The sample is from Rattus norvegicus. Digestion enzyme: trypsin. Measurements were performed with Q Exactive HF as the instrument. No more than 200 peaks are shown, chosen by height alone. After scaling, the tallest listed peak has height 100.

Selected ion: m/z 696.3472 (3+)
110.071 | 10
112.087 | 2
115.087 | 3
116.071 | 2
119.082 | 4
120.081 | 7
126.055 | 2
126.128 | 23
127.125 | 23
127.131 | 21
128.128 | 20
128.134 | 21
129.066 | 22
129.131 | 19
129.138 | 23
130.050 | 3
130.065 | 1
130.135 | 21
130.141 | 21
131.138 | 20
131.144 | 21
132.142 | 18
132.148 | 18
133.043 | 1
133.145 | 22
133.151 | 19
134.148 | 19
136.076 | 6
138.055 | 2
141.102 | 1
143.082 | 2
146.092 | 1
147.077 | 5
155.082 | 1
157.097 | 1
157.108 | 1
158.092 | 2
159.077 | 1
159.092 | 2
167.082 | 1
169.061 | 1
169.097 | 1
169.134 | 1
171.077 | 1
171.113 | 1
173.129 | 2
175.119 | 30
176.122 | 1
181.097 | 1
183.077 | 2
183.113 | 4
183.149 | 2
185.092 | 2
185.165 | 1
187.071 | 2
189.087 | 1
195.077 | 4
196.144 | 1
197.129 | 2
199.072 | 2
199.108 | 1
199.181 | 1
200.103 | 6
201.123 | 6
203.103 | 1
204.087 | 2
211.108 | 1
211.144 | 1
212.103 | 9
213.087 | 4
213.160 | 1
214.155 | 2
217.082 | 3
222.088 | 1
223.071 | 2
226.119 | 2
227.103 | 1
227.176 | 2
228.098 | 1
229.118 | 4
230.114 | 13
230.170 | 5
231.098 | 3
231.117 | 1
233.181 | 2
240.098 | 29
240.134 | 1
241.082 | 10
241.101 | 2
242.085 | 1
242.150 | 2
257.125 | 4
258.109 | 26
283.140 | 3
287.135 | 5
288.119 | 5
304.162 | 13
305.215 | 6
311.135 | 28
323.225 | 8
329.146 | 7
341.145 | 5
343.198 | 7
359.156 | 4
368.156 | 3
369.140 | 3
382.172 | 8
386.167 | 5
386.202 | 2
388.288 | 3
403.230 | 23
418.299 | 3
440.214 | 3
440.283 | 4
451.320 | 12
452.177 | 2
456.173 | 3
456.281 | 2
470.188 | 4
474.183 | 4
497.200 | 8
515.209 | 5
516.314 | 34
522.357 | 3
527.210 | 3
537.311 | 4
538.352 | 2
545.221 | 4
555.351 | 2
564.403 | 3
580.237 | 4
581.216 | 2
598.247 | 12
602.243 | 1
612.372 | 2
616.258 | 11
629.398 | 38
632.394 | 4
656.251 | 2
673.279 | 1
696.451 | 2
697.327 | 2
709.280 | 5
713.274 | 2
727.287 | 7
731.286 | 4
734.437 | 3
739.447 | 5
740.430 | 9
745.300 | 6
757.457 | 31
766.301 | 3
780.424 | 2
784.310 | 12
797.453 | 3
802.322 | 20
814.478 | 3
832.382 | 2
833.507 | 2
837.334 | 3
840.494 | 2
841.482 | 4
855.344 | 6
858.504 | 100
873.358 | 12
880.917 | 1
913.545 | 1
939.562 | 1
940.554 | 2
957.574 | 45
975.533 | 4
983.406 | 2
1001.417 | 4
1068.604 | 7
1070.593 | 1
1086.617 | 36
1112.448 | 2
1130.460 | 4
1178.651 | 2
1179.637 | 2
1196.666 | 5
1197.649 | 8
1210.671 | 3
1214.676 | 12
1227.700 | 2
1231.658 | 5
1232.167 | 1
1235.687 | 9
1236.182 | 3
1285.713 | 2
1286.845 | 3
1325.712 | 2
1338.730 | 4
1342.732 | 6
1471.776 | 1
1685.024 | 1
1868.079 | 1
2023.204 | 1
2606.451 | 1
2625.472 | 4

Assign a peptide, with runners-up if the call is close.
EQAADTEGAQEVTQLLVER
Assignment confidence: 0.99

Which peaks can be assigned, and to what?
ion	m/z
immonium R-NH3	112.087
AA-CO internal	115.087
reporter ion	126.128
reporter ion	127.125
reporter ion	127.131
reporter ion	128.128
reporter ion	128.134
GA internal	129.066
reporter ion	129.131
reporter ion	129.138
reporter ion	130.135
reporter ion	130.141
reporter ion	131.138
reporter ion	131.144
reporter ion	132.142
reporter ion	132.148
reporter ion	133.145
reporter ion	133.151
reporter ion	134.148
AA internal	143.082
y1-H2O	157.108
y1-NH3	158.092
AD-CO internal	159.077
VT-CO internal	173.129
y1	175.119
y1 iso1	176.122
VT-H2O internal	183.113
LV-CO internal	185.165
AD internal	187.071
DT-CO internal	189.087
DT-H2O internal	199.072
LL-CO internal	199.181
QA internal	200.103
VT internal	201.123
TE-CO internal	203.103
EV-H2O internal	211.108
TE-H2O internal	213.087
LV internal	213.160
QL-CO internal	214.155
DT internal	217.082
LL internal	227.176
EV internal	229.118
a2	230.114
TE internal	231.098
a2 iso1	231.117
b2-H2O	240.098
b2-NH3	241.082
b2-H2O iso1	241.101
b2-NH3 iso1	242.085
QL internal	242.150
GAQ internal	257.125
b2	258.109
y2-NH3	287.135
ADT internal	288.119
y2	304.162
b3-H2O	311.135
b3	329.146
TQL internal	343.198
AADT internal	359.156
b4-H2O	382.172
QAAD internal	386.167
y3-NH3	386.202
y3	403.230
TQLL internal	456.281
b5-H2O	497.200
b5	515.209
y4	516.314
b6-H2O	598.247
y5-NH3	612.372
b6	616.258
y5	629.398
b7-H2O	727.287
y6-H2O	739.447
y6-NH3	740.430
b7	745.300
y6	757.457
b8-H2O	784.310
b8	802.322
y7-H2O	840.494
y7-NH3	841.482
b9-H2O	855.344
y7	858.504
b9	873.358
y8-H2O	939.562
y8-NH3	940.554
y8	957.574
b10-H2O	983.406
b10	1001.417
y9-H2O	1068.604
y9	1086.617
b11-H2O	1112.448
b11	1130.460
y10-H2O	1196.666
y10-NH3	1197.649
y10	1214.676
y11	1285.713
y12-NH3	1325.712
y12	1342.732
y13	1471.776